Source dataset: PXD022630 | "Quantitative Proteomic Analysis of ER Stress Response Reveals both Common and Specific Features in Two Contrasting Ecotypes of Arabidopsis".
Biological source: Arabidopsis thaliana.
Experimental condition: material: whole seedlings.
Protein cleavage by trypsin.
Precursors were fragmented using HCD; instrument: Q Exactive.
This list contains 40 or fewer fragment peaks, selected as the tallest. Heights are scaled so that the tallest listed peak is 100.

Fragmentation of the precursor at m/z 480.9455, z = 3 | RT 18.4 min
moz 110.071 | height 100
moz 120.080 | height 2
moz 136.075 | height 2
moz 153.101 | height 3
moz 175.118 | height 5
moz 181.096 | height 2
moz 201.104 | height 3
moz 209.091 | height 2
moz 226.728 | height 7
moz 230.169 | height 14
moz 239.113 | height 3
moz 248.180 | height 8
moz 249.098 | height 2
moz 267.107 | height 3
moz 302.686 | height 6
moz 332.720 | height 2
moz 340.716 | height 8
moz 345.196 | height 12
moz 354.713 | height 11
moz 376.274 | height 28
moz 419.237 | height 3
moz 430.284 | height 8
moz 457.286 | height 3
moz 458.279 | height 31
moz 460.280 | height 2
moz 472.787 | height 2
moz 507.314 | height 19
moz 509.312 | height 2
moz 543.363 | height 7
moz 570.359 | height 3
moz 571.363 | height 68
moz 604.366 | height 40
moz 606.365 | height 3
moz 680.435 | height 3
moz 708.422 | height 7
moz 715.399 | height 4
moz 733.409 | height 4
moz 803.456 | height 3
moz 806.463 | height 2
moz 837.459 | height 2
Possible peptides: {"[TMT6plex]-DILHEPMK[TMT6plex]": 0.99}
PTMs: a TMT 6/10/11-plex tag on the N-terminus and a TMT 6/10/11-plex tag on K8; Chemical formula: C59[13C]8H111N13[15N]2O17S; Monoisotopic mass: 1439.8212 Da; Explained intensity: 85%; Bonds covered: 7 of 7; Residues the ladder does not order: none
Labelled peaks:
moz 110.071 | height 100 | ann immonium H
moz 120.080 | height 2 | ann unassigned
moz 136.075 | height 2 | ann unassigned
moz 153.101 | height 3 | ann unassigned
moz 175.118 | height 5 | ann unassigned
moz 181.096 | height 2 | ann unassigned
moz 201.104 | height 3 | ann unassigned
moz 209.091 | height 2 | ann unassigned
moz 226.728 | height 7 | ann unassigned
moz 230.169 | height 14 | ann intact tag
moz 239.113 | height 3 | ann int HE-CO
moz 248.180 | height 8 | ann unassigned
moz 249.098 | height 2 | ann int HE-H2O
moz 267.107 | height 3 | ann int HE
moz 302.686 | height 6 | ann y3^2
moz 332.720 | height 2 | ann unassigned
moz 340.716 | height 8 | ann unassigned
moz 345.196 | height 12 | ann b1
moz 354.713 | height 11 | ann b4^2
moz 376.274 | height 28 | ann y1
moz 419.237 | height 3 | ann b5^2
moz 430.284 | height 8 | ann a2
moz 457.286 | height 3 | ann unassigned
moz 458.279 | height 31 | ann b2
moz 460.280 | height 2 | ann unassigned
moz 472.787 | height 2 | ann unassigned
moz 507.314 | height 19 | ann y2
moz 509.312 | height 2 | ann unassigned
moz 543.363 | height 7 | ann a3
moz 570.359 | height 3 | ann unassigned
moz 571.363 | height 68 | ann b3
moz 604.366 | height 40 | ann y3
moz 606.365 | height 3 | ann unassigned
moz 680.435 | height 3 | ann a4
moz 708.422 | height 7 | ann b4
moz 715.399 | height 4 | ann y4-H2O
moz 733.409 | height 4 | ann y4
moz 803.456 | height 3 | ann unassigned
moz 806.463 | height 2 | ann unassigned
moz 837.459 | height 2 | ann b5